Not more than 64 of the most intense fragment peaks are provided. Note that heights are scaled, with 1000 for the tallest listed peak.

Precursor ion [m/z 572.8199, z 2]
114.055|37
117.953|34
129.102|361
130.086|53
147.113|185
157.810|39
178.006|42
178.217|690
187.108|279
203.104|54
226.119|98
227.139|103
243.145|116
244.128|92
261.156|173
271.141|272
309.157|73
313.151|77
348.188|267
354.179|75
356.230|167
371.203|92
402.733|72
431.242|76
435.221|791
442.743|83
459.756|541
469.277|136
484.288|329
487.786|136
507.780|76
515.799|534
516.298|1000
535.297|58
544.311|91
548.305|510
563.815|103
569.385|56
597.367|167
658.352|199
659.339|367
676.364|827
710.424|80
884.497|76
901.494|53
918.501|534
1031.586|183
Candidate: [Acetyl]-ALK[GG]QISSNK
P(correct): 0.99
Mods: acetylation on the N-terminus and a diglycine remnant of ubiquitin on K3
Elemental formula: C48H85N15O17
Monoisotopic mass: 1143.6248 Da
Bond coverage: 8 of 8
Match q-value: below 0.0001
Taxon: Homo sapiens
Precursor neutral mass: 1143.625 Da
Order taken from the database: none
Interpreted peaks:
114.055|37 <b(1)>
117.953|34 <unassigned>
129.102|361 <y(1)-H2O>
130.086|53 <y(1)-NH3>
147.113|185 <y(1)>
157.810|39 <unassigned>
178.006|42 <unassigned>
178.217|690 <unassigned>
187.108|279 <unassigned>
203.104|54 <unassigned>
226.119|98 <unassigned>
227.139|103 <b(2)>
243.145|116 <y(2)-H2O>
244.128|92 <y(2)-NH3>
261.156|173 <y(2)>
271.141|272 <unassigned>
309.157|73 <unassigned>
313.151|77 <unassigned>
348.188|267 <y(3)>
354.179|75 <unassigned>
356.230|167 <internal LK[GG]>
371.203|92 <internal K[GG]Q>
402.733|72 <unassigned>
431.242|76 <unassigned>
435.221|791 <y(4)>
442.743|83 <b(7)^2>
459.756|541 <y(7)^2>
469.277|136 <b(3)>
484.288|329 <internal LK[GG]Q>
487.786|136 <unassigned>
507.780|76 <y(8)-NH3^2>
515.799|534 <unassigned>
516.298|1000 <y(8)^2>
535.297|58 <unassigned>
544.311|91 <unassigned>
548.305|510 <y(5)>
563.815|103 <precursor-H2O^2>
569.385|56 <unassigned>
597.367|167 <unassigned>
658.352|199 <y(6)-H2O>
659.339|367 <y(6)-NH3>
676.364|827 <y(6)>
710.424|80 <b(5)>
884.497|76 <unassigned>
901.494|53 <unassigned>
918.501|534 <y(7)>
1031.586|183 <y(8)>

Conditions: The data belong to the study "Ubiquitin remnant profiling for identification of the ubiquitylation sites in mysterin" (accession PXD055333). Material from Homo sapiens was analysed. Cleaved with trypsin. Spectra from Orbitrap Fusion Lumos, fragmentation method HCD.